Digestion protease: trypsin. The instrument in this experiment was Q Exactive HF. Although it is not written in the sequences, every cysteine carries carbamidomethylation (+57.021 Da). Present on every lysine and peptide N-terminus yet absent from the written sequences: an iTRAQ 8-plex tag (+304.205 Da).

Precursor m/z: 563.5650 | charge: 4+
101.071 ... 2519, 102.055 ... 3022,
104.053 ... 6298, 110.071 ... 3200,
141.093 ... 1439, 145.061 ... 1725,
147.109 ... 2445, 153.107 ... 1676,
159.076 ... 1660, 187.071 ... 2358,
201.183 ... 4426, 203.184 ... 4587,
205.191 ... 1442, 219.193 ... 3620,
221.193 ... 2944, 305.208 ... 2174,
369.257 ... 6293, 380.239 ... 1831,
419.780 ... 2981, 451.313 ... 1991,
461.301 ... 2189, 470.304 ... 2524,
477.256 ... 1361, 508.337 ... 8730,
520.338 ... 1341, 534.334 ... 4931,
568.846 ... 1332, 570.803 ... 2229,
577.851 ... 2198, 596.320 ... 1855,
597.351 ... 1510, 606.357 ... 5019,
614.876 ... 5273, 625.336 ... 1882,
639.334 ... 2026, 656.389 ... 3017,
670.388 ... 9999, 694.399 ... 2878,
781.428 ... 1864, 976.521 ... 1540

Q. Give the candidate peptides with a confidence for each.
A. KTTQSGQMSGEGK
Probability: 99%

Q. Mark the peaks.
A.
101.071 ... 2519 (immonium Q), 102.055 ... 3022 (immonium E),
104.053 ... 6298 (immonium M), 110.071 ... 3200 (unknown),
141.093 ... 1439 (unknown), 145.061 ... 1725 (int(SG)),
147.109 ... 2445 (unknown), 153.107 ... 1676 (unknown),
159.076 ... 1660 (int(GE-CO)), 187.071 ... 2358 (int(GE)),
201.183 ... 4426 (unknown), 203.184 ... 4587 (unknown),
205.191 ... 1442 (unknown), 219.193 ... 3620 (unknown),
221.193 ... 2944 (unknown), 305.208 ... 2174 (cleaved tag),
369.257 ... 6293 (b1++), 380.239 ... 1831 (unknown),
419.780 ... 2981 (b2++), 451.313 ... 1991 (y1+),
461.301 ... 2189 (b3-H2O++), 470.304 ... 2524 (b3++),
477.256 ... 1361 (unknown), 508.337 ... 8730 (y2+),
520.338 ... 1341 (unknown), 534.334 ... 4931 (b4++),
568.846 ... 1332 (b5-H2O++), 570.803 ... 2229 (unknown),
577.851 ... 2198 (b5++), 596.320 ... 1855 (unknown),
597.351 ... 1510 (b6-H2O++), 606.357 ... 5019 (b6++),
614.876 ... 5273 (unknown), 625.336 ... 1882 (unknown),
639.334 ... 2026 (unknown), 656.389 ... 3017 (unknown),
670.388 ... 9999 (b7++), 694.399 ... 2878 (y4+),
781.428 ... 1864 (y5+), 976.521 ... 1540 (unknown)

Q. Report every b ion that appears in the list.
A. b1, b2, b3, b4, b5, b6 and b7.